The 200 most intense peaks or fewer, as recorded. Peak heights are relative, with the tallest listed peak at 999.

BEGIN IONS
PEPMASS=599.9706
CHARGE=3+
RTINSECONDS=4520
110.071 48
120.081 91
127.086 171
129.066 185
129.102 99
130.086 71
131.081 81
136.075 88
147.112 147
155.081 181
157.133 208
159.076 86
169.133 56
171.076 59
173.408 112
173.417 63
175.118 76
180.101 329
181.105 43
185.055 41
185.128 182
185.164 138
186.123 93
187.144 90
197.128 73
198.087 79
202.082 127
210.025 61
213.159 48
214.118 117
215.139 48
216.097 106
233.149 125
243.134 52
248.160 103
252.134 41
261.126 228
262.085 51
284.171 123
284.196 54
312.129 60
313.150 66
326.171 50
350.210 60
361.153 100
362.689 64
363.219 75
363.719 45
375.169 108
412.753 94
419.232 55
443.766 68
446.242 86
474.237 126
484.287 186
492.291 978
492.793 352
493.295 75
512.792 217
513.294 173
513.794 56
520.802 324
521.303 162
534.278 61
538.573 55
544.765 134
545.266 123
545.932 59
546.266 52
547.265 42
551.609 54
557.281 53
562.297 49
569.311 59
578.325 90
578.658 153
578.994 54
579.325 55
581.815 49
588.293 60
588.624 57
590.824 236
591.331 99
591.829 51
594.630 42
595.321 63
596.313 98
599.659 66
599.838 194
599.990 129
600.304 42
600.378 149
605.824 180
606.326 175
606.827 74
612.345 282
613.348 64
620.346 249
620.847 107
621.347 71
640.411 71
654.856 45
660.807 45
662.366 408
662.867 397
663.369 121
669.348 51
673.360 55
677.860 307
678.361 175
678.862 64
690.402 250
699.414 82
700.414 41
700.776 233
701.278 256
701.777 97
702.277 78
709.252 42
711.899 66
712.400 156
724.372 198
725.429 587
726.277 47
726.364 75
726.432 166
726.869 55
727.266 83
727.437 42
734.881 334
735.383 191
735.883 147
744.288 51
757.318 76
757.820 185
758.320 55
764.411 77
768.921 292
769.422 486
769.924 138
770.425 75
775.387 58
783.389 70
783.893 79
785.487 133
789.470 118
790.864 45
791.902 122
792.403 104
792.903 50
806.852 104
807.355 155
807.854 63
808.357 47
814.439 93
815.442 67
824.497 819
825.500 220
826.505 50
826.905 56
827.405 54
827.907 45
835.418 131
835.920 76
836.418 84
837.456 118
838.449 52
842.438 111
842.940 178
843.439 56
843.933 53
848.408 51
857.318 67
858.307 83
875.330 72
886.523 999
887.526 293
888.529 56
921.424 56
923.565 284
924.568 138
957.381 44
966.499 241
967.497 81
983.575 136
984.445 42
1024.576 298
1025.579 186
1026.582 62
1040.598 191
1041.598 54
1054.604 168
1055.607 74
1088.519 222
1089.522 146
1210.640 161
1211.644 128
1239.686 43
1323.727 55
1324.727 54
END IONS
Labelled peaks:
110.07 → imm(H)
129.07 → b2
129.10 → y1-H2O
130.09 → y1-NH3
147.11 → y1
198.09 → b3-H2O
216.10 → b3
284.17 → y2
312.13 → b4-H2O
363.22 → y6²⁺
363.72 → y6²⁺ 13C
412.75 → y7²⁺
484.29 → y4
557.28 → y15³⁺
595.32 → y5-NH3
612.35 → y5
613.35 → y5 13C
620.35 → y11²⁺
620.85 → y11²⁺ 13C
621.35 → y11²⁺ 13C2
669.35 → y12-NH3²⁺
677.86 → y12²⁺
678.36 → y12²⁺ 13C
678.86 → y12²⁺ 13C2
725.43 → y6
726.28 → b8-H2O
726.36 → y13-NH3²⁺
726.43 → y6 13C
726.87 → y13-NH3²⁺ 13C
727.27 → b8-NH3
727.44 → y6 13C2
734.88 → y13²⁺
735.38 → y13²⁺ 13C
735.88 → y13²⁺ 13C2
744.29 → b8
783.39 → y14-NH3²⁺
783.89 → y14-NH3²⁺ 13C
791.90 → y14²⁺
792.40 → y14²⁺ 13C
792.90 → y14²⁺ 13C2
824.50 → y7
825.50 → y7 13C
826.51 → y7 13C2
826.91 → y15-NH3²⁺
827.41 → y15-NH3²⁺ 13C
827.91 → y15-NH3²⁺ 13C2
835.42 → y15²⁺
835.92 → y15²⁺ 13C
836.42 → y15²⁺ 13C2
857.32 → b9-H2O
858.31 → b9-NH3
875.33 → b9
923.57 → y8
924.57 → y8 13C
1054.60 → y9
1055.61 → y9 13C
1239.69 → y11
Suggested sequence: GASNNN[+0.9840]GQMVVLQSLHK (prob. 0.98)
PTMs: deamidation on N6 | Cleavages seen: 13 of 16 | Protein: T-box brain protein 1 (TBR1, Q16650) | Measured neutral mass: 1796.890 Da

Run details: Material from Homo sapiens was analysed. Proteolysis was carried out with trypsin. MS/MS on Orbitrap Fusion, fragmentation by HCD.